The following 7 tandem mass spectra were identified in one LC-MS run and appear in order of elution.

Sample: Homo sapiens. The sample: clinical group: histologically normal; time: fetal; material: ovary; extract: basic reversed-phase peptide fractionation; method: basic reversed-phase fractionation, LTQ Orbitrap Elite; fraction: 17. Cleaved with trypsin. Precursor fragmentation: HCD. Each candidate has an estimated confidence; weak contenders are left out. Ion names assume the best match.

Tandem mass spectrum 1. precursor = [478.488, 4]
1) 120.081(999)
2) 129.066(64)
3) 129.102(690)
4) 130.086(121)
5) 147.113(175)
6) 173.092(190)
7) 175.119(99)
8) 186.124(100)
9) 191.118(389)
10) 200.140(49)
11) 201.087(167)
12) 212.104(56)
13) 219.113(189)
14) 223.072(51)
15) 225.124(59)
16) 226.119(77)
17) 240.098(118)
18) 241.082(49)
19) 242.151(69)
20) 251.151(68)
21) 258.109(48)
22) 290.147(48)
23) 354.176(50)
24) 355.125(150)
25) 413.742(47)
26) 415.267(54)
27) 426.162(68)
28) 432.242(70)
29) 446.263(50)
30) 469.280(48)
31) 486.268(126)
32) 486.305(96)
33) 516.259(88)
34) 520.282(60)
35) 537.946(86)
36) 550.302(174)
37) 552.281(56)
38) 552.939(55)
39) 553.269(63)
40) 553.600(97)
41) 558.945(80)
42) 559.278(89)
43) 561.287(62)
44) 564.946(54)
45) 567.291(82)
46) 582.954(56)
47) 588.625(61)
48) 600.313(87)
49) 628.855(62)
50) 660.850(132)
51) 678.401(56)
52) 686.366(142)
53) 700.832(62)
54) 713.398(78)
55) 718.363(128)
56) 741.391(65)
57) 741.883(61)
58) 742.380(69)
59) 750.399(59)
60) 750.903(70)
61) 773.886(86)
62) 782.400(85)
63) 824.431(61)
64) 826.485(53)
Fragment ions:
120.08 F immonium
129.10 y1-H2O
130.09 y1-NH3
147.11 y1
191.12 a2
219.11 b2
415.27 y4-CH4SO
432.24 y8²⁺
486.31 y5-CH4SO
550.30 y5
552.28 y10-H2O²⁺
561.29 y10²⁺
564.95 y15³⁺
588.63 y16³⁺
628.86 y12-CH4SO²⁺
660.85 y12²⁺
678.40 y6
686.37 y13-CH4SO²⁺
718.36 y13²⁺
750.40 y14-CH4SO²⁺
750.90 y14-CH4SO²⁺ M+1
773.89 y14-NH3²⁺
782.40 y14²⁺
Assignment: FAEQDAKEEANKAM[+15.9949]GKK - confident
Modified residues: oxidation on M14 | Residues whose order the peaks leave open: A6-K7, A10-N11, A13-K16

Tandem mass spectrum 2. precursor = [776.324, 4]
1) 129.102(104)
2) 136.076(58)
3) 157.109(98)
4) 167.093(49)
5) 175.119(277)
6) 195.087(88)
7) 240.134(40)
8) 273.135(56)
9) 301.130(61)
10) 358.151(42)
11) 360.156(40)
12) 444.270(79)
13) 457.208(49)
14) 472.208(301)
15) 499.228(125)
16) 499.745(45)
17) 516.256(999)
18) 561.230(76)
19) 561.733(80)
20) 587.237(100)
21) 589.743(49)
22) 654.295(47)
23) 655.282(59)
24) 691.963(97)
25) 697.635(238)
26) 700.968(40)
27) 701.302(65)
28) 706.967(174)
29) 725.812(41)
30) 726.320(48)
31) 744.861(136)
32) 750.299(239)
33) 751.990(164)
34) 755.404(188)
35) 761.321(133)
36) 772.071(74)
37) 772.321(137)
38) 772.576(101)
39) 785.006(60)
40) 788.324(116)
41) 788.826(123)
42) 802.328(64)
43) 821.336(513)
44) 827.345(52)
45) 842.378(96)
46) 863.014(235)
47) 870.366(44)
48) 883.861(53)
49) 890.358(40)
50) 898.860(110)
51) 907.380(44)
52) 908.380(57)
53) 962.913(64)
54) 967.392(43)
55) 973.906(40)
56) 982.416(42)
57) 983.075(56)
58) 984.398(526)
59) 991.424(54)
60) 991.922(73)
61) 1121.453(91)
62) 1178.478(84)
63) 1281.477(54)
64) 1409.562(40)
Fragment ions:
136.08 Y immonium
157.11 y1-H2O
167.09 internal GH-CO
175.12 y1
195.09 internal GH
273.14 internal HY-CO
301.13 internal HY
358.15 internal GHY
360.16 internal PFD
457.21 internal PFDP
472.21 y3
499.23 b4-NH3
499.75 b8²⁺
516.26 b4
561.23 y8²⁺
561.73 y8²⁺ M+1
587.24 y4
589.74 y9²⁺
706.97 b17³⁺
725.81 b11²⁺
726.32 b11²⁺ M+1
750.30 y5
761.32 b18³⁺
772.07 parent-NH3⁴⁺
772.32 parent-NH3⁴⁺ M+1
772.58 parent-NH3⁴⁺ M+2
785.01 b19³⁺
821.34 y6
842.38 b7
863.01 y20³⁺
898.86 b14²⁺
962.91 b15²⁺
982.42 b16-H2O²⁺
984.40 y7
991.42 b16²⁺
991.92 b16²⁺ M+1
1121.45 y8
1178.48 y9
Assignment: RPFDPNDRC[+57.0215]YEC[+57.0215]GEKGHYAYDC[+57.0215]HR - confident
Modified residues: carbamidomethylation on C9, carbamidomethylation on C12 and carbamidomethylation on C22 | Residues whose order the peaks leave open: R1-D4, P5-D7, C9-E11, C12-E14, C22-H23

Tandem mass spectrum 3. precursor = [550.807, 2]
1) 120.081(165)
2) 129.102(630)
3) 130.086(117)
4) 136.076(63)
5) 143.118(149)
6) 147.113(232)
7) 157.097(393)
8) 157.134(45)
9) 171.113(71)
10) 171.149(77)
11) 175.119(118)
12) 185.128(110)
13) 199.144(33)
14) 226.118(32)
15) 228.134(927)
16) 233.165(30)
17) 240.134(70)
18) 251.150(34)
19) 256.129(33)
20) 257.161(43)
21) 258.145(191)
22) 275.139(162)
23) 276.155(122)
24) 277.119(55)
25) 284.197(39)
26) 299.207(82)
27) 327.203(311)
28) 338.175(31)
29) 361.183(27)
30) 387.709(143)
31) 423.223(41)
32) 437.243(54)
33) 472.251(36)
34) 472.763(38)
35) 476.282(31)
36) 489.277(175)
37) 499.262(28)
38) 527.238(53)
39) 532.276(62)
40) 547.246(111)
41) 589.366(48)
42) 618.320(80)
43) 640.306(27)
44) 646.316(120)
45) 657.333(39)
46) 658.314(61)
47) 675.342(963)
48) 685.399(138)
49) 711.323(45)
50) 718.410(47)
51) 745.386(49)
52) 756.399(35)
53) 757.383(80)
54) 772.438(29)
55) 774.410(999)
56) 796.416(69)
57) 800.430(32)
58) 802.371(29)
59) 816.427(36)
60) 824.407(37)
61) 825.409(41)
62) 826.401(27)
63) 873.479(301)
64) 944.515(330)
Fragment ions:
129.10 a1
130.09 y1-NH3
143.12 internal AV-CO
147.11 y1
157.10 b1
171.11 internal AV
171.15 internal VV-CO
199.14 internal VV
228.13 b2
258.15 y2-H2O
276.16 y2
299.21 a3
327.20 b3
338.18 y6²⁺
387.71 y7²⁺
437.24 y8²⁺
472.25 y4-NH3
472.76 y9²⁺
489.28 y4
618.32 y5
657.33 y6-H2O
658.31 y6-NH3
675.34 y6
756.40 y7-H2O
757.38 y7-NH3
774.41 y7
873.48 y8
944.52 y9
Assignment: [+43.0058]-IAVVGEGREK - confident
Modified residues: carbamylation on the N-terminus | Residues whose order the peaks leave open: G7-R8

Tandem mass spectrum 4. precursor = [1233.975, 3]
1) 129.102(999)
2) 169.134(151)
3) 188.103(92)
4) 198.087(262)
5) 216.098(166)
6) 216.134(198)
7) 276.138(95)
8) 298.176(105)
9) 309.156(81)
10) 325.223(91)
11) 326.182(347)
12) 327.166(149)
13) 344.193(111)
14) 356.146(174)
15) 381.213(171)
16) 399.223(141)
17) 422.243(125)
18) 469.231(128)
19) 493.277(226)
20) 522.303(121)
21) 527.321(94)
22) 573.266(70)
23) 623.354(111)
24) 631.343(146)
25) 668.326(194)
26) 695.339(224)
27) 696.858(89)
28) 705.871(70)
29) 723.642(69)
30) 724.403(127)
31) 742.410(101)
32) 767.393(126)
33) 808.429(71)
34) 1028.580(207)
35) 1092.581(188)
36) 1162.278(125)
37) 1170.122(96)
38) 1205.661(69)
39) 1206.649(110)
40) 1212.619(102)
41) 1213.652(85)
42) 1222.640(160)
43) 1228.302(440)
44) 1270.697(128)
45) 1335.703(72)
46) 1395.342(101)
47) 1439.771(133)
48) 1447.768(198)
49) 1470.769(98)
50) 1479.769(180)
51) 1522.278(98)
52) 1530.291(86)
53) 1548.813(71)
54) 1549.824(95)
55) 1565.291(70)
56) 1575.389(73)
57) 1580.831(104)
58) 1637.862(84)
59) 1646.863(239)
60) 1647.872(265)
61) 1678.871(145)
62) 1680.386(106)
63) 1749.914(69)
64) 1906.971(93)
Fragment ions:
129.10 y1-H2O
188.10 a2
198.09 b2-H2O
216.10 b2
298.18 internal PVT
325.22 internal KPV
326.18 b3-H2O
327.17 b3-NH3
344.19 b3
356.15 internal PEE
399.22 internal PVTT
422.24 y3
469.23 internal PEEI
493.28 y4
522.30 b5-H2O
623.35 b6-H2O
631.34 y6-CH4SO
668.33 internal PEEIAQ
695.34 y6
696.86 b13-NH3²⁺
724.40 b7-H2O
742.41 b7
808.43 y7
1028.58 y10-CH4SO
1092.58 y10
1162.28 y33³⁺
1205.66 y11
1228.30 parent-NH3³⁺
1270.70 y12-CH4SO
1447.77 y28-CH4SO²⁺
1470.77 y28-H2O²⁺
1479.77 y28²⁺
1530.29 y29²⁺
1548.81 y30-CH4SO²⁺
1580.83 y30²⁺
1646.86 y32-CH4SO²⁺
1678.87 y32²⁺
1906.97 y18
Assignment: QSKPVTTPEEIAQVATISANGDKEIGNIISDAM[+15.9949]KK - probable
Modified residues: oxidation on M33 | Residues whose order the peaks leave open: Q1-S2, P4-V5, P8-I17, S18-E24, G26-I28, S30-D31, M33-K35

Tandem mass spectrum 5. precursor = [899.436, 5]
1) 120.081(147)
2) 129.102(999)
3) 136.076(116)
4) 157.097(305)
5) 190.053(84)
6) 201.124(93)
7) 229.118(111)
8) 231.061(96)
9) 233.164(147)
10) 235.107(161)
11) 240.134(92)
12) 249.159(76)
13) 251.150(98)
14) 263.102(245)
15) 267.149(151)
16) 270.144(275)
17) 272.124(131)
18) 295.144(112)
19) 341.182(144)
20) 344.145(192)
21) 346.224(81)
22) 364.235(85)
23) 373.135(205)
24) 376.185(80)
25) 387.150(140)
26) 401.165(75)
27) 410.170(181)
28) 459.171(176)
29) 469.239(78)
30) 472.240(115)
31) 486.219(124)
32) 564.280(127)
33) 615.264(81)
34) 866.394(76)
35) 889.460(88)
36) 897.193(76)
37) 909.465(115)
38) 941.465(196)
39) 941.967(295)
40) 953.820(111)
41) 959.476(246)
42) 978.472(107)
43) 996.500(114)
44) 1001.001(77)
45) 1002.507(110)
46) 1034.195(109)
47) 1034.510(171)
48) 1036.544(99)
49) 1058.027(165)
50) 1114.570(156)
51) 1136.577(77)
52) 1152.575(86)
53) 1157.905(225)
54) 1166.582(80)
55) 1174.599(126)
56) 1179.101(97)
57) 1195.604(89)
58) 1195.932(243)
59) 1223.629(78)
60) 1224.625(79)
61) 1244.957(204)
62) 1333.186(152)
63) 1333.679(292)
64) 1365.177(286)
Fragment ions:
120.08 F immonium
129.10 a2
136.08 Y immonium
157.10 b2
272.12 b3
344.15 internal DDL
373.14 internal GDEA
376.19 internal LDF
387.15 b4
410.17 internal DFF
459.17 internal DDLD
564.28 y4
615.26 b6
909.47 y15-CH4SO²⁺
941.47 y15²⁺
941.97 y15²⁺ M+1
1002.51 y16-CH4SO²⁺
1034.51 y16²⁺
1157.91 y29³⁺
1195.60 y30³⁺
1195.93 y30³⁺ M+1
1333.19 y22-CH4SO²⁺
1333.68 y22-CH4SO²⁺ M+1
1365.18 y22²⁺
Assignment: GVDDLDFFIGDEAIEKPTYATKWPIRHGIVEDWDLM[+15.9949]ER - probable
Modified residues: oxidation on M36 | Residues whose order the peaks leave open: G1-V2, L5-D6, G10-K16, P17-K22, P24-D34, L35-R38

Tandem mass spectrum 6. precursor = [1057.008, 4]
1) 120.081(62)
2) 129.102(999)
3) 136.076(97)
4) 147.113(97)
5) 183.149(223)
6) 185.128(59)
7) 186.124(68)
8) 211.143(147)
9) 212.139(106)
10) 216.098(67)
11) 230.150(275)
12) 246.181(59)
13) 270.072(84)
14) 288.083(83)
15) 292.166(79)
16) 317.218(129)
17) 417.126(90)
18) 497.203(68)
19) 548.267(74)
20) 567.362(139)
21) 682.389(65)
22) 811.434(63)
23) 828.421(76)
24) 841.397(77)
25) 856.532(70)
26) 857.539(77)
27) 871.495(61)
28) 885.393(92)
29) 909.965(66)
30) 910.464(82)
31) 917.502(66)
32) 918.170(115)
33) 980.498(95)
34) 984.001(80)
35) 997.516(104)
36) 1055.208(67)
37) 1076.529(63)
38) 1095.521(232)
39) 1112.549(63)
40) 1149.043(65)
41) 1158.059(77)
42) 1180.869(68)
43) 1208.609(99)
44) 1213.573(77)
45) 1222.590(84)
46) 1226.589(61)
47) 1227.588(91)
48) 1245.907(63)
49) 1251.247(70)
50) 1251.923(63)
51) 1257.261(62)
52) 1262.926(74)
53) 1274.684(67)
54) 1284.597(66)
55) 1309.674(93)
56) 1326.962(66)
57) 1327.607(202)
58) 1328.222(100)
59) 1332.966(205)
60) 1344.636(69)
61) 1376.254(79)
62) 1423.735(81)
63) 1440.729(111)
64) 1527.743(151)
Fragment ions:
120.08 F immonium
129.10 y1-H2O
136.08 Y immonium
147.11 y1
212.14 b2-H2O
230.15 b2
246.18 y2
317.22 y3
497.20 internal YGEF
548.27 y9-NH3²⁺
567.36 y5
682.39 y6
811.43 y7
828.42 y14²⁺
909.97 y15²⁺
910.46 y15²⁺ M+1
980.50 y8-NH3
997.52 y8
1076.53 y18²⁺
1095.52 y9-NH3
1112.55 y9
1149.04 y19-H2O²⁺
1158.06 y19²⁺
1213.57 y20-H2O²⁺
1222.59 y20²⁺
1226.59 y10
1227.59 y10 M+1
1327.61 y11
1440.73 y12
1527.74 y13
Assignment: TKPIWTRNPDDITNEEYGEFYKSLTNDWEDHLAVK - confident
Modified residues: none | Residues whose order the peaks leave open: T1-K2, P3-E15, G18-F20, H31-L32

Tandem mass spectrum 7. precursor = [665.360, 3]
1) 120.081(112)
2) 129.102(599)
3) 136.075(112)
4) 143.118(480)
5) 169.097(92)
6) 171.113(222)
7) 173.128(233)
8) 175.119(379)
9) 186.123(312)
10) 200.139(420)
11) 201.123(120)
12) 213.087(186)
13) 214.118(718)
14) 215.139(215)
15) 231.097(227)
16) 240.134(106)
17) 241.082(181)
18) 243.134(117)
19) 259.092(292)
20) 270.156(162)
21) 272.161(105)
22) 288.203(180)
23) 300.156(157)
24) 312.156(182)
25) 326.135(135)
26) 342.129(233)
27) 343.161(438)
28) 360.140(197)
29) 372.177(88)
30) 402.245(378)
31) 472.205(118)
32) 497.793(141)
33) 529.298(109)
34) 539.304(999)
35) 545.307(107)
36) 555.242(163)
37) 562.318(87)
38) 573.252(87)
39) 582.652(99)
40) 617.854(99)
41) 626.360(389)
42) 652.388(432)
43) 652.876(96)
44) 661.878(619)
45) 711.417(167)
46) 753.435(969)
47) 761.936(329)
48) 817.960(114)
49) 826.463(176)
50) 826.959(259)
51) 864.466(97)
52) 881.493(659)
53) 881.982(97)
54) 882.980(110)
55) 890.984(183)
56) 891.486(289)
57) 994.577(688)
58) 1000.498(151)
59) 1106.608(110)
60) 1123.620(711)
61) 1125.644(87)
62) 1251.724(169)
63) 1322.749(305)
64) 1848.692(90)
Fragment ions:
143.12 internal VA-CO
171.11 internal VA
173.13 internal TV-CO
175.12 y1
186.12 a2
200.14 internal AK
201.12 internal TV
213.09 internal ET-H2O
214.12 b2
215.14 internal TL
231.10 internal ET
241.08 internal EE-H2O
243.13 internal LE
259.09 internal EE
270.16 y4²⁺
272.16 internal TVA
288.20 y2
342.13 internal EET-H2O
343.16 b3
360.14 internal EET
372.18 internal LEE
402.25 y3
472.21 b4
497.79 y8²⁺
539.30 y4
555.24 b5-H2O
562.32 y9²⁺
573.25 b5
617.85 y10-NH3²⁺
626.36 y10²⁺
652.39 y5
652.88 y11-H2O²⁺
661.88 y11²⁺
711.42 y12²⁺
753.44 y6
761.94 y13²⁺
826.46 y14²⁺
826.96 y14²⁺ M+1
864.47 y7-NH3
881.49 y7
881.98 y15-H2O²⁺
890.98 y15²⁺
891.49 y15²⁺ M+1
994.58 y8
1000.50 b9
1123.62 y9
1251.72 y10
1322.75 y11
Assignment: [+43.0058]-GLEETVAKELQTLHNLR - confident
Modified residues: carbamylation on the N-terminus | Residues whose order the peaks leave open: G1-L2